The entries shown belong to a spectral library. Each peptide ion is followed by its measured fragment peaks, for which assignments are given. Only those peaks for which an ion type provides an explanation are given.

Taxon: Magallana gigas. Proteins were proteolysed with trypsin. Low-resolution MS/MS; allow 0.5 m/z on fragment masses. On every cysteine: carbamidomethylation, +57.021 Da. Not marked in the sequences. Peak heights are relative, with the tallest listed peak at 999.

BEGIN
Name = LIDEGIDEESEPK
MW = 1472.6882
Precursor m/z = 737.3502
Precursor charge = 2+
       m/z  rel. int.        Ion
--------------------------------
    244.20        189         y2
    342.27        130         b3
    355.28         83     y3-H2O
    373.26         58         y3
    460.23        171         y4
    461.28         37    y4 iso1
    471.36        112         b4
    510.27         42     b5-H2O
    528.20        140         b5
    566.88         41      y10++
    571.31         33     y5-H2O
    589.31        127         y5
    613.30        111         a6
    623.38         65     b6-H2O
    624.40        247      y11++
    641.31        247         b6
    642.39         38    b6 iso1
    680.98        114      y12++
    718.37        147         y6
    728.08        665    p-H2O++
    756.43         67         b7
    833.33        877         y7
    834.31        325    y7 iso1
    885.43         70         b8
    946.37        185         y8
    947.40         70    y8 iso1
   1003.43        602         y9
   1004.39        312    y9 iso1
   1014.52         50         b9
   1101.50        113        b10
   1102.46         39   b10 iso1
   1114.57         50    y10-H2O
   1132.50        261        y10
   1133.43        132   y10 iso1
   1212.45        101    b11-H2O
   1213.48         40 b11-H2O iso1
   1230.49        289        b11
   1231.48        136   b11 iso1
   1247.47        999        y11
   1248.44        465   y11 iso1
END
P(correct): 99%

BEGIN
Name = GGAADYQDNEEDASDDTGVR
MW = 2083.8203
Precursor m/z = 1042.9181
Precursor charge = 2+
       m/z  rel. int.        Ion
--------------------------------
    432.22        327         y4
    535.23        130         b6
    547.35        306         y5
    646.27        159     b7-NH3
    662.33        600         y6
    749.30        999         y7
    778.38        184         b8
    802.46        126     y8-H2O
    820.42        866         y8
    821.47        316    y8 iso1
    857.62        433      y15++
    874.29        135     b9-H2O
    875.32        173     b9-NH3
    935.38        596         y9
    936.43        228    y9 iso1
    950.49        270      y17++
   1004.33        212    b10-NH3
   1064.45        737        y10
   1065.40        243   y10 iso1
   1133.38        134    b11-NH3
   1150.40        211        b11
   1193.48        394        y11
   1194.53        204   y11 iso1
   1265.41        250        b12
   1307.42        498        y12
   1319.40        165    b13-NH3
   1404.47        137    y13-H2O
   1406.50        132    b14-NH3
   1422.56        962        y13
   1423.57        619        b14
   1424.58        147   b14 iso1
   1533.61        404    y14-NH3
   1534.52        171 y14-NH3 iso1
   1538.46        236        b15
   1550.66        245        y14
   1653.54        132        b16
   1713.80        222        y15
   1714.72        142   y15 iso1
END
P(correct): 99%

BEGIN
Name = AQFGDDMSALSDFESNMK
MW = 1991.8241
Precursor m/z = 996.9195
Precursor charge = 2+
       m/z  rel. int.        Ion
--------------------------------
    479.25        114         y4
    608.26        137         y5
    755.39        178         y6
    765.29         90         b7
    852.28        110         b8
    870.30        280         y7
    871.36         85    y7 iso1
    888.29         89  y16-H2O++
    897.48        900      y16++
    923.26        150         b9
    957.36        999         y8
    958.38        285    y8 iso1
    961.54         86      y17++
    988.04         63    p-H2O++
   1018.31        105    b10-H2O
   1036.36        191        b10
   1070.42        519         y9
   1071.44        164    y9 iso1
   1123.47         85        b11
   1141.48        396        y10
   1142.48        142   y10 iso1
   1228.49        558        y11
   1229.46        236   y11 iso1
   1238.32         72        b12
   1359.56        192        y12
   1360.58         62   y12 iso1
   1474.56        123        y13
   1514.50         63        b14
   1646.62        203        y15
   1647.69         89   y15 iso1
   1793.71        123        y16
   1794.70         81   y16 iso1
END
P(correct): 99%

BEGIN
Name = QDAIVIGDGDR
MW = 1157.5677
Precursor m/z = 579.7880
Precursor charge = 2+
       m/z  rel. int.        Ion
--------------------------------
    315.25         26         b3
    411.29         43     b4-NH3
    428.26         46         b4
    462.14         23         y4
    510.23         92     b5-NH3
    511.31         18 b5-NH3 iso1
    519.17        185         y5
    520.15         23    y5 iso1
    527.25         35         b5
    570.80        999    p-H2O++
    623.34         47     b6-NH3
    632.31        151         y6
    633.35         35    y6 iso1
    640.37         28         b6
    731.37        185         y7
    732.37         34    y7 iso1
    844.42         29         y8
    845.47         15    y8 iso1
    915.45         58         y9
    956.47         24        a10
END
P(correct): 90%

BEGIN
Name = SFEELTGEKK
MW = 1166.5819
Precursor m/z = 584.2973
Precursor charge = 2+
       m/z  rel. int.        Ion
--------------------------------
    207.11        254         a2
    235.15        307         b2
    275.28        171         y2
    461.32        160         y4
    467.49        278       y8++
    493.26         94         b4
    544.23         61     y5-H2O
    562.40        450         y5
    563.41        171    y5 iso1
    575.56        999    p-H2O++
    675.40        296         y6
    676.47        119    y6 iso1
    707.39         81         b6
    804.45        254         y7
    875.42         99     b8-H2O
    893.39        131         b8
    894.35         73    b8 iso1
    933.47        329         y8
    934.48        213    y8 iso1
END
P(correct): 99%

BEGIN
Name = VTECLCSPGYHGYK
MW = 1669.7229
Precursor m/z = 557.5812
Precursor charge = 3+
       m/z  rel. int.        Ion
--------------------------------
    201.08         52         b2
    411.40         94       y7++
    504.19         37         y4
    524.53        138     y13+++
    534.60         98       y9++
    591.45        100      y10++
    603.41         32         b5
    671.51        296      y11++
    726.78        124  y12-H2O++
    735.98        999      y12++
    786.53        418      y13++
    821.40         67         y7
    822.44         37    y7 iso1
END
P(correct): 99%